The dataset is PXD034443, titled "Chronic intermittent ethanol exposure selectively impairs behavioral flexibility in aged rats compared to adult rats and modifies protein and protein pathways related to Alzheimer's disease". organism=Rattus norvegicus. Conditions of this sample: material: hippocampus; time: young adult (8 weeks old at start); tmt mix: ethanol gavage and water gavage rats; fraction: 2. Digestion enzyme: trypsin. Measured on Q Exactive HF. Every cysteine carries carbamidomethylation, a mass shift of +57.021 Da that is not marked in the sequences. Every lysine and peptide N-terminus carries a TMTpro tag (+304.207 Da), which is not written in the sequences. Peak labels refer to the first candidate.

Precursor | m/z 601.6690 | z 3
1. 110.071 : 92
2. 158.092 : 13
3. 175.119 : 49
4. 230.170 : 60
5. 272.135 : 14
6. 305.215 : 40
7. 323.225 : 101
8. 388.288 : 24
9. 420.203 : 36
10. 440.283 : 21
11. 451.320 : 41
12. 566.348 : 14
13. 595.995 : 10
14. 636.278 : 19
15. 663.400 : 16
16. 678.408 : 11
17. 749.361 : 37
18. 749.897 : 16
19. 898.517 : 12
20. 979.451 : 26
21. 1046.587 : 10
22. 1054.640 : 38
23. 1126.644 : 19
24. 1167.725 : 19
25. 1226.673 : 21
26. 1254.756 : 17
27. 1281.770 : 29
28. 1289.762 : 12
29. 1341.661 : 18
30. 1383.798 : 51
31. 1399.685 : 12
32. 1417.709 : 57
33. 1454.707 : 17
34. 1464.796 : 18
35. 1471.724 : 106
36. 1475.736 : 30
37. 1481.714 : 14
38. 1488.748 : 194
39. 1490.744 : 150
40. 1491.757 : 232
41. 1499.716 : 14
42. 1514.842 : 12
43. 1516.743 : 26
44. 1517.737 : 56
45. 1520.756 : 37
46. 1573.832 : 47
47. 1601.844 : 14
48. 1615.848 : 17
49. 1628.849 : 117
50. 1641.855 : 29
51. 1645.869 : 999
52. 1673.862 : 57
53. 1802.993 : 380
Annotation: 175.119 -> y1 +R; 420.203 -> y3 +MN; 636.278 -> y5 +SE; 749.361 -> y6 +I; 979.451 -> y8 +TE; 1054.640 -> b4; 1167.725 -> b5 +I; 1254.756 -> b6 +S; 1383.798 -> b7 +E; 1514.842 -> b8 +M; 158.092 -> y1-17; 272.135 -> y2-17; 595.995 -> p-17^3+; 1802.993 -> p; 305.215 -> intact tag
First choice: SKTEISEMNR, probability 90%
Modifications: only the fixed ones | Chemical formula: C63[13C]14H133N17[15N]4O25S | Calculated mass: 1801.9853 Da | Bonds covered: 7 of 9 | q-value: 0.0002